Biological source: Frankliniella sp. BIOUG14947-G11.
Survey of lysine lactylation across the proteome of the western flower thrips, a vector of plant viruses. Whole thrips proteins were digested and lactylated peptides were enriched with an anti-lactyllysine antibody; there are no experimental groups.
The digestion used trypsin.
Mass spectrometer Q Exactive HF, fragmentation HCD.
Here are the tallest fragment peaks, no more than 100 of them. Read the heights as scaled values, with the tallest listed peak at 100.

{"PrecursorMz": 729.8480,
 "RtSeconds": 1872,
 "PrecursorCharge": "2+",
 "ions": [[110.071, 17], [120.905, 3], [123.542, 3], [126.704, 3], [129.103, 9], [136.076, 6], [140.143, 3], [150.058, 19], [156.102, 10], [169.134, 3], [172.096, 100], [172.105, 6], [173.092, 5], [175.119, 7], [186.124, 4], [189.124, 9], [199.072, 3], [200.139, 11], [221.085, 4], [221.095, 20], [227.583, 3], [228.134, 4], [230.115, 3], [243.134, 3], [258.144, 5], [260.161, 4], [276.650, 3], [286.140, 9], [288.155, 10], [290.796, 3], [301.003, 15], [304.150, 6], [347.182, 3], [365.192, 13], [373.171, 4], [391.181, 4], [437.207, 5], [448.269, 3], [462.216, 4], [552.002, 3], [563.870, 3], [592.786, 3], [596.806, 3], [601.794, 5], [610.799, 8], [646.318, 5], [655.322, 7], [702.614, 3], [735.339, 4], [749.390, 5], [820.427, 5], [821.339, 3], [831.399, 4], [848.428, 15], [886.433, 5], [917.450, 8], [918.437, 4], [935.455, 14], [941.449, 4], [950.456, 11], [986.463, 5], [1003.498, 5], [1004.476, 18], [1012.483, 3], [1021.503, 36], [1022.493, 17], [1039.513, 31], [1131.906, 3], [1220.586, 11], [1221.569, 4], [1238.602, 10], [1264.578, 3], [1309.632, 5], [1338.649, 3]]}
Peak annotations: y3+ = 437.207, b2+ = 228.134, b3+ = 365.192, b7+ = 735.339, b8+ = 848.428, b9+ = 935.455, b10+ = 1022.493, y2-CH4SO+ = 173.092, b3-H2O+ = 347.182, b8-NH3+ = 831.399, b9-H2O+ = 917.450, b9-NH3+ = 918.437, b10-H2O+ = 1004.476, a2+ = 200.139, a8+ = 820.427, internal GIS = 258.144, internal ISS = 288.155, imm. H = 110.071
Call: QVHPDTGISSK(lac)AM(ox) (0.90)
Modified residues: lactylation on K11 and oxidation on M13; Calculated monoisotopic mass: 1457.6820 Da; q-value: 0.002; Measured neutral mass: 1457.681 Da; Peptide ends: one end was not made by the enzyme; Residues whose order the peaks leave open: Q1-V2, P4-G7, K11-M13